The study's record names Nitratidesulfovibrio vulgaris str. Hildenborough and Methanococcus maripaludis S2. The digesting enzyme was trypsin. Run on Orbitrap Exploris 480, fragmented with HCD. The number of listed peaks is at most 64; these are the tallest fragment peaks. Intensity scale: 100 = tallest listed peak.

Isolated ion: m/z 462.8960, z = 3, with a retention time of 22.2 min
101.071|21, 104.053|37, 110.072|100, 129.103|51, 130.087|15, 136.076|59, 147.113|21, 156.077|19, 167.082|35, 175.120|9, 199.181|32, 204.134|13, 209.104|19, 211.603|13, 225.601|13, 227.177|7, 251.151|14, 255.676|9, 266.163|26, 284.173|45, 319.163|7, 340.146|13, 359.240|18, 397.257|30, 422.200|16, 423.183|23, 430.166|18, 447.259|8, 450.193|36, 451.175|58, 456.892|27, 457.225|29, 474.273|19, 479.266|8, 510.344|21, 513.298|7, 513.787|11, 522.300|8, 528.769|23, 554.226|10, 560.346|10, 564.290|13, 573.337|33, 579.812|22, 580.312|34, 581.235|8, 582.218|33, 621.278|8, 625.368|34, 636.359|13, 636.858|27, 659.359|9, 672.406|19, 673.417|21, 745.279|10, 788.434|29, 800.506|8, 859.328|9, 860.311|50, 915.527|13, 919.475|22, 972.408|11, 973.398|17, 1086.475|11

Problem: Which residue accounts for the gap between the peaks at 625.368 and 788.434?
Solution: Difference 163.066, in line with tyrosine (Y) (residue mass 163.063).

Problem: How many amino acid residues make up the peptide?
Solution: It has 11 residues.

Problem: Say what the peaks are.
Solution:
y1	147.11
y2	284.17
y3	397.26
y4	510.34
y4²⁺	255.68
y5	625.37
y6	788.43
y7	919.48
y8²⁺	528.77
y9²⁺	564.29
y1-H2O	129.10
y1-NH3	130.09
y2-H2O	266.16
b4-H2O	450.19
b4-NH3	451.18
b4-H2O²⁺	225.60
b5-H2O	581.24
b5-NH3	582.22
b6-NH3	745.28
b7-H2O	859.33
b7-NH3	860.31
b7-H2O²⁺	430.17
b8-H2O	972.41
b8-NH3	973.40
b9-NH3	1086.48
a1	101.07
precursor-H2O³⁺	456.89
precursor-NH3³⁺	457.23
AH internal	209.10
LH internal	251.15
MAH internal	340.15
DLLH internal	479.27
M immonium	104.05
H immonium	110.07
Y immonium	136.08

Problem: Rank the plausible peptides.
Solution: QMAHMYDLLHK (prob. 99%)
Probably co-isolated: LLDQDKVVDIAR/3 at m/z 462.27, with y1 175.12, b2 227.18, y3 359.24, y5 573.34, y6 672.41, y7 800.51, y8 915.53